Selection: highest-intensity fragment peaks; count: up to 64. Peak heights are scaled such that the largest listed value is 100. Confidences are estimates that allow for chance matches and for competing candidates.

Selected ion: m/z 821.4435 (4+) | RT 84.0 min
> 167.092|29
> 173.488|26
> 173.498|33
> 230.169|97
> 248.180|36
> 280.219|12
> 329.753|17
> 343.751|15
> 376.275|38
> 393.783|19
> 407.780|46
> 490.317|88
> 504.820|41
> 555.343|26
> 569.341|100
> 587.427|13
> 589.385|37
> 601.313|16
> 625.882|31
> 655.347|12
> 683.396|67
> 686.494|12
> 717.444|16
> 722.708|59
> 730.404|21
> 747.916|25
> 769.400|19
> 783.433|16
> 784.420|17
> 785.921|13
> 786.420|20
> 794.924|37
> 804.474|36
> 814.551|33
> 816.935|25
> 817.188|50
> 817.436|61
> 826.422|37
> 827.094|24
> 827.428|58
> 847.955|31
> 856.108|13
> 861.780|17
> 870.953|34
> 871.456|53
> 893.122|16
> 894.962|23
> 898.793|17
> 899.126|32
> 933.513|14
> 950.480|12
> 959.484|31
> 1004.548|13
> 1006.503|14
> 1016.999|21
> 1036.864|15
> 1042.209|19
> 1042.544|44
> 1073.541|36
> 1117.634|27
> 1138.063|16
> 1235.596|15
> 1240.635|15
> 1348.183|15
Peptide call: [+229.1629]-K[+229.1629]VQH[+57.0215]ELDEAEERADIAESQVNK[+229.1629] (confidence 90%)
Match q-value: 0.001
Neutral mass: 3281.745 Da
Peaks accounted for: y1 = 376.275 | y2 = 490.317 | y3 = 589.385 | y4 = 717.444 | y5 = 804.474 | y6 = 933.513 | y7 = 1004.548 | y8 = 1117.634 | y11^2 = 730.404 | y12^2 = 794.924 | y14^2 = 894.962 | y15^2 = 959.484 | y16^2 = 1016.999 | y17^2 = 1073.541 | y18^2 = 1138.063 | b1 = 587.427 | b2 = 686.494 | b2^2 = 343.751 | b3 = 814.551 | b3^2 = 407.780 | b4^2 = 504.820 | b5^2 = 569.341 | b6^2 = 625.882 | b7^2 = 683.396 | b8^2 = 747.916 | b9^2 = 783.433 | b10^2 = 847.955 | b14^3 = 722.708 | b17^3 = 827.094 | b18^3 = 856.108 | b19^3 = 898.793 | y12-H2O^2 = 785.921 | y15-H2O^2 = 950.480 | parent-H2O^4 = 816.935 | parent-NH3^4 = 817.188 | intact tag = 230.169 | y12-H2O^2 13C = 786.420 | parent-NH3^4 13C = 817.436 | b17^3 13C = 827.428 | b19^3 13C = 899.126

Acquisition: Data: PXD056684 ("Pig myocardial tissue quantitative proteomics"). Taxon: Sus scrofa domesticus. Conditions of this sample: strain: Large White; material: myocardial tissue. The peptides come from proteins digested with trypsin. Fragment spectra were generated by HCD and measured on Orbitrap Fusion.